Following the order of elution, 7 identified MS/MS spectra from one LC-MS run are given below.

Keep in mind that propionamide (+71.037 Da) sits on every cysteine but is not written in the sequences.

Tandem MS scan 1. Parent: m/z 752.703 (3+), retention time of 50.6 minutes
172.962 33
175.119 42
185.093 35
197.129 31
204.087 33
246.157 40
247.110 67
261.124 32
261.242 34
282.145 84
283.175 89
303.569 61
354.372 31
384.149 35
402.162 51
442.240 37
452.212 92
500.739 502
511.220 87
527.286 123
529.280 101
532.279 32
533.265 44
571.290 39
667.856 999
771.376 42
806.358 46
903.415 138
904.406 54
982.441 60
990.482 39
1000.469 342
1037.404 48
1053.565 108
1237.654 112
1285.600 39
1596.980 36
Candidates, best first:
  VVAEATAESLGEVPPGTDSAEAR - strong
Modified residues: none
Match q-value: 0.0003
Order taken from the database: V1-L10, G11-V13, G16-D18, S19-E21
Interpreted peaks:
  175.12 y1+ +R
  246.16 y2+ +A
  533.27 y5+ +SAE
  806.36 y8+ +GTD
  903.42 y9+ +P
  452.21 y9++
  1000.47 y10+ +P
  500.74 y10++
  1285.60 y13+ +GEV

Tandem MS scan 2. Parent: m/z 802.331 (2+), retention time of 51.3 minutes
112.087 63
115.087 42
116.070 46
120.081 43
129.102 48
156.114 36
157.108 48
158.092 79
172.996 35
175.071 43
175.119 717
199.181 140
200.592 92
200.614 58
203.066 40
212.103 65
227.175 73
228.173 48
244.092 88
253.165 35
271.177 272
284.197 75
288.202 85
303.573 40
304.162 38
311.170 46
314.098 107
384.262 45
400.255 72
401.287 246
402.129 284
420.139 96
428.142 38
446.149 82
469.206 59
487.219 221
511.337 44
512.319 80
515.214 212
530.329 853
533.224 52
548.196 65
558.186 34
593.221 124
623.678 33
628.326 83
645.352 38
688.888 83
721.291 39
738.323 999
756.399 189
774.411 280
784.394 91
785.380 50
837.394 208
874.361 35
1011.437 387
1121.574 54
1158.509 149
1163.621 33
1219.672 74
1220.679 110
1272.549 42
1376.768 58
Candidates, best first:
  DSENFCVPCYER - very strong
Modified residues: only the fixed ones
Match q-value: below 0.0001
Order taken from the database: D1-S2, P8-Y10
Interpreted peaks:
  175.12 y1+ +R
  304.16 y2+ +E
  738.32 y5+ +PCY
  837.39 y6+ +V
  1011.44 y7+ +C
  1158.51 y8+ +F
  1272.55 y9+ +N
  203.07 b2+ +DS
  446.15 b4+ +EN
  593.22 b5+ +F
  157.11 y1-H2O+
  158.09 y1-NH3+
  721.29 y5-NH3+
  314.10 b3-H2O+
  428.14 b4-H2O+
  175.07 a2+
  112.09 immonium R-NH3
  120.08 immonium F

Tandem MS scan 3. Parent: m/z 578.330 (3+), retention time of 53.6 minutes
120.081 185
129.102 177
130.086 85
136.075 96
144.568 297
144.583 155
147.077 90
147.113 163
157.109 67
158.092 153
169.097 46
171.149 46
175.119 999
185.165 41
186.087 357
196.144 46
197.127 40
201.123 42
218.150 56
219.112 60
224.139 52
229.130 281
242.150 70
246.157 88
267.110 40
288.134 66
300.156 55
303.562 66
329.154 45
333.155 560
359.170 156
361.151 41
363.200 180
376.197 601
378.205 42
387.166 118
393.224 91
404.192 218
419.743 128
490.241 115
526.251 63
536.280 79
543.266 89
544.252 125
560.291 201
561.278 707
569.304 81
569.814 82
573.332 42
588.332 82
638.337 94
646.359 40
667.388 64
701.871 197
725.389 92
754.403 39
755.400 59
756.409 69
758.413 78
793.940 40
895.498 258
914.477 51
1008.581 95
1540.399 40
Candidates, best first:
  VNRPSLLDIHEQLAK - very strong
Modified residues: none
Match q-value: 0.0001
Order taken from the database: V1-L6, L7-D8, E11-Q12
Interpreted peaks:
  147.11 y1+ +K
  218.15 y2+ +A
  588.33 y5+ +EQL
  725.39 y6+ +H
  363.20 y6++
  419.74 y7++ +I
  667.39 b6+
  895.50 b8+ +LD
  1008.58 b9+ +I
  573.33 b10++ +H
  701.87 b12++ +EQ
  758.41 b13++ +L
  793.94 b14++ +A
  129.10 y1-H2O+
  130.09 y1-NH3+
  201.12 y2-NH3+

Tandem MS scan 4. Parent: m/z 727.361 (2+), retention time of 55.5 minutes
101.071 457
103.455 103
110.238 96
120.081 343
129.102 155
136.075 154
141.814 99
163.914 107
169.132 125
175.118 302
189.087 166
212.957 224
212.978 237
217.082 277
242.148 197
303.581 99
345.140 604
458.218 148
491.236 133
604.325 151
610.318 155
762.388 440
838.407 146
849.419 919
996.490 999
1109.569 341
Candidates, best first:
  SEQLFSSALCAAR - very strong
Modified residues: only the fixed ones
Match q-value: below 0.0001
Order taken from the database: S1-E2, S7-A8, C10-A12
Interpreted peaks:
  175.12 y1+ +R
  491.24 y4+ +CAA
  604.33 y5+ +L
  762.39 y7+ +SA
  849.42 y8+ +S
  996.49 y9+ +F
  1109.57 y10+ +L
  217.08 b2+ +SE
  345.14 b3+ +Q
  458.22 b4+ +L
  610.32 y11-H2O++
  189.09 a2+
  242.15 internal QL
  101.07 immonium Q
  120.08 immonium F

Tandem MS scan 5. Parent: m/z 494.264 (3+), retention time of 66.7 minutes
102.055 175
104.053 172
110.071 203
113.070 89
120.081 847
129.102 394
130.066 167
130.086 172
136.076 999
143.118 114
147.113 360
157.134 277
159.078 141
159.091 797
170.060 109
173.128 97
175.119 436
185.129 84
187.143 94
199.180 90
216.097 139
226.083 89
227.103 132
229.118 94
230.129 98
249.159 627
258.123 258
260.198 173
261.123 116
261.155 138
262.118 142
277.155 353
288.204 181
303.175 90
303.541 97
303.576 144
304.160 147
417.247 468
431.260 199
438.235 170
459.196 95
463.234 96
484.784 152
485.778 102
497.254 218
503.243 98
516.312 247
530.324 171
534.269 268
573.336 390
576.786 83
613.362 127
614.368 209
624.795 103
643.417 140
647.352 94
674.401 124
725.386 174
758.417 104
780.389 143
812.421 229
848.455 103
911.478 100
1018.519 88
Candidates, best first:
  LYWAVSSTGVIER - very strong
Modified residues: none
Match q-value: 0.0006
Order taken from the database: L1-Y2, S6-T8
Interpreted peaks:
  175.12 y1+ +R
  304.16 y2+ +E
  417.25 y3+ +I
  516.31 y4+ +V
  573.34 y5+ +G
  848.46 y8+ +SST
  277.16 b2+ +LY
  463.23 b3+ +W
  534.27 b4+ +A
  249.16 a2+
  102.06 immonium E
  136.08 immonium Y
  159.09 immonium W

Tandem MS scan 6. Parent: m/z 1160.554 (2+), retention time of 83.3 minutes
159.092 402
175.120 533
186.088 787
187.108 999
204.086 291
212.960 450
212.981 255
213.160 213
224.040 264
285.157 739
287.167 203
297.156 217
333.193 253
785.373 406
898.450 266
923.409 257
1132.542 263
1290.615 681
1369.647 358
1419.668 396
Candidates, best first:
  GQVIDASMVEGTAYLSSFMWK - strong
Modified residues: none
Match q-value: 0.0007
Order taken from the database: G1-Q2, I4-V9, G11-T12, A13-Y14, S16-M19, W20-K21
Interpreted peaks:
  333.19 y2+ +WK
  785.37 y6+
  898.45 y7+ +L
  1132.54 y9+ +AY
  1290.62 y11+ +GT
  1419.67 y12+ +E
  186.09 b2+ +GQ
  285.16 b3+ +V
  213.16 internal VI
  159.09 immonium W

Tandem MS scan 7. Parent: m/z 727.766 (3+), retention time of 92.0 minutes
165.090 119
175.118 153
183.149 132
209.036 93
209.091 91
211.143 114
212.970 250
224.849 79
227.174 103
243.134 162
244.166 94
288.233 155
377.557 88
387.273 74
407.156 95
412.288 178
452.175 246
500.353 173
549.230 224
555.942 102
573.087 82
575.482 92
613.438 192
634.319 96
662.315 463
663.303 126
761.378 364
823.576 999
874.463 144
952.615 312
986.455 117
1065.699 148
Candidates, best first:
  [-17.0265]-QPENPLVLELLEPLLLVIR - very strong
Modified residues: cyclisation to pyroglutamate on the N-terminus
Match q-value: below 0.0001
Order taken from the database: Q1-P2, E3-N4, E9-L10, P13-L14, V17-I18
Interpreted peaks:
  175.12 y1+ +R
  387.27 y3+ +VI
  500.35 y4+ +L
  613.44 y5+ +L
  823.58 y7+ +PL
  412.29 y7++
  952.62 y8+ +E
  1065.70 y9+ +L
  209.09 b2+ +[-17.0265]-QP
  452.18 b4+ +EN
  549.23 b5+ +P
  662.32 b6+ +L
  761.38 b7+ +V
  874.46 b8+ +L
  634.32 a6+
  183.15 internal PL-CO
  211.14 internal PL
  227.17 internal LL
  243.13 internal LE

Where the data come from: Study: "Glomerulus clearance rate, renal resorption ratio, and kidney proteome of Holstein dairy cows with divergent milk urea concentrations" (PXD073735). Organism: Bos taurus. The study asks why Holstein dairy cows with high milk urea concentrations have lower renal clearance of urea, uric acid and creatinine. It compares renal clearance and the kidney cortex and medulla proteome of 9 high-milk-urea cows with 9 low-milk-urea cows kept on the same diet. Conditions of this sample: strain: German Holstein; material: kidney cortex and medulla; medium: total mixed ration, 15% crude protein. The protease used was trypsin. Acquisition instrument: Q Exactive HF.